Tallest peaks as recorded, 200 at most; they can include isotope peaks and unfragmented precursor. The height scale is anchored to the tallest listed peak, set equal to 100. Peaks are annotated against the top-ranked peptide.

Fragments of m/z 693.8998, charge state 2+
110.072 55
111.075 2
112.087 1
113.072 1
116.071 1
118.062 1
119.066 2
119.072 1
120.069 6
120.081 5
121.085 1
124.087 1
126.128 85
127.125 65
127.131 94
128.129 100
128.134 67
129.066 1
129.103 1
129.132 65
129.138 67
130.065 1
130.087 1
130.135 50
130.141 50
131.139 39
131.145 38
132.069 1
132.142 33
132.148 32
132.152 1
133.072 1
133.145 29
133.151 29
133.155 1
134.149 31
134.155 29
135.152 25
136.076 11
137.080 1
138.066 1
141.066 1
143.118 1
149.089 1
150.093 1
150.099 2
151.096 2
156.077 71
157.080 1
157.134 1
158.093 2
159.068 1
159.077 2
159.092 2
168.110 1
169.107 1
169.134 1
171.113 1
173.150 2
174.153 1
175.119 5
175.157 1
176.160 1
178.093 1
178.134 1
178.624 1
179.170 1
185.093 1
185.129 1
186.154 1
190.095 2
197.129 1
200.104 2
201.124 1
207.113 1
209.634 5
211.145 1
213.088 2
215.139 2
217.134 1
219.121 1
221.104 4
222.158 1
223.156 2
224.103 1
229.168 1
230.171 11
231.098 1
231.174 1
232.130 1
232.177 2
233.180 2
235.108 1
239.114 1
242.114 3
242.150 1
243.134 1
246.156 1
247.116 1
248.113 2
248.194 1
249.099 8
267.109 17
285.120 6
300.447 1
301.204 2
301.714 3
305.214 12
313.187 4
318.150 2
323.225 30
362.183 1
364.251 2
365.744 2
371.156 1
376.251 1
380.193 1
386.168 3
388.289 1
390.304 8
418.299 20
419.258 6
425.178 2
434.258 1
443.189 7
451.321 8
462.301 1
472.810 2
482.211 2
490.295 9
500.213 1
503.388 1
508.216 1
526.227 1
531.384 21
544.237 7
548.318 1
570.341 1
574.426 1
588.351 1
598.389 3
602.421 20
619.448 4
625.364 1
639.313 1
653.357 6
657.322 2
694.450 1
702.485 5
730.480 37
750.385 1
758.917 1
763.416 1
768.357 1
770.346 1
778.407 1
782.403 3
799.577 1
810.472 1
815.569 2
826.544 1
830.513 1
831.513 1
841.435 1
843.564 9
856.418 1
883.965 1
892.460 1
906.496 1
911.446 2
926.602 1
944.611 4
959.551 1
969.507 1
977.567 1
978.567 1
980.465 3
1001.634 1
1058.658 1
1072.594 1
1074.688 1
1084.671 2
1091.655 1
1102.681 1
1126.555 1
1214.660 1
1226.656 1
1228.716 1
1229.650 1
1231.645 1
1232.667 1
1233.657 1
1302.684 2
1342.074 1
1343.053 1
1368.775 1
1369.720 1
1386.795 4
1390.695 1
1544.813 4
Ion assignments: 156.08 y1, 285.12 y2, 386.17 y3, 443.19 y4, 544.24 y5, 657.32 y6, 856.42 y8, 969.51 y9, 418.30 b1, 531.38 b2, 602.42 b3, 730.48 b4, 843.56 b5, 944.61 b6, 1001.63 b7, 1102.68 b8, 138.07 y1-H2O, 267.11 y2-H2O, 425.18 y4-H2O, 526.23 y5-H2O, 639.31 y6-H2O, 768.36 y7-NH3, 826.54 b5-NH3, 926.60 b6-H2O, 1084.67 b8-H2O, 390.30 a1, 503.39 a2, 574.43 a3, 702.49 a4, 815.57 a5, 1074.69 a8, 1386.80 parent, 141.07 TG-H2O internal, 157.13 LA-CO internal, 159.08 TG internal, 185.13 LA internal, 197.13 IT-H2O internal, 200.10 AQ internal, 213.09 TE-H2O internal, 215.14 IT internal, 231.10 TE internal, 242.15 QI internal, 313.19 LAQ internal, 110.07 imm(H), 305.21 whole tag, 126.13 reporter, 127.13 reporter, 127.13 reporter, 128.13 reporter, 128.13 reporter, 129.13 reporter, 129.14 reporter, 130.14 reporter, 130.14 reporter, 131.14 reporter, 131.15 reporter, 132.14 reporter, 132.15 reporter, 132.15 reporter, 133.15 reporter, 133.15 reporter, 133.16 reporter, 134.15 reporter, 134.16 reporter, 135.15 reporter, 111.08 imm(H) isotope, 157.08 y1 isotope
Best candidate: (tmtpro)-ILAQITGTEH
Confidence: 99%
Lower-ranked matches: none in contention
Molecular formula: C55[13C]7H104N14[15N]2O19; Calculated mass: 1385.7839 Da; Precursor error: +0.8 ppm; Intensity explained: 84%; Cleavages seen: 9 of 9; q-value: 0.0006; Source protein: PDZ and LIM domain protein 5 (PDLIM5, Q96HC4); Position in protein: 285-294; Taxon: Homo sapiens; Neutral mass: 1385.785 Da; Residues whose order the peaks leave open: none

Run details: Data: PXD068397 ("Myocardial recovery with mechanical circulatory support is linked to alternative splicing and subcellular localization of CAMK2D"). Taxonomy: Homo sapiens. The digesting enzyme was trypsin. Source instrument: Q Exactive HF-X. Fragment peaks have been charge-reduced to 1+ wherever their charge could be determined.